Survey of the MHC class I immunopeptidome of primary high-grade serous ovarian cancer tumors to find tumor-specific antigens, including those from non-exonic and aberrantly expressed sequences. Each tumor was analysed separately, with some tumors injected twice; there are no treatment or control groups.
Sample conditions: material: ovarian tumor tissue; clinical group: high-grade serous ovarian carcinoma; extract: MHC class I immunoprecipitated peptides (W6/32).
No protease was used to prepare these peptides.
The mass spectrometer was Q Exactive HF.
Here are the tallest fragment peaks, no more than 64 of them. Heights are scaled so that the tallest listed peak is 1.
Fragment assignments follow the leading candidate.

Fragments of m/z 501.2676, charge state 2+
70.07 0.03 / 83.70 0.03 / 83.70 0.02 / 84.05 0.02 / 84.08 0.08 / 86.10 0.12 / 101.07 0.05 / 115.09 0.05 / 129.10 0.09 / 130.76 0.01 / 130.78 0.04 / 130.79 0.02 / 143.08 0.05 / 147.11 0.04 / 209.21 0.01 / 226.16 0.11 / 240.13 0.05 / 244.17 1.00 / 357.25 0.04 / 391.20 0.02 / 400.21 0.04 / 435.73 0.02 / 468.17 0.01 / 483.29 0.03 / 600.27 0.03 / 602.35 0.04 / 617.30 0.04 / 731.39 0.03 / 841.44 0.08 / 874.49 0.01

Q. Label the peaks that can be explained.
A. 147.11: y1+; 244.17: y2+; 357.25: y3+; 602.35: y6+; 731.39: y7+; 143.08: b2+; 129.10: y1-H2O+; 226.16: y2-H2O+; 841.44: y8-H2O+; 115.09: a2+; 70.07: Imm-P; 84.05: Imm-E-H2O; 84.08: Imm-K-NH3; 86.10: Imm-L/I; 101.07: Imm-Q

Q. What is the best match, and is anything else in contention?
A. AAQESGTIPK
Confidence: almost certain, 99%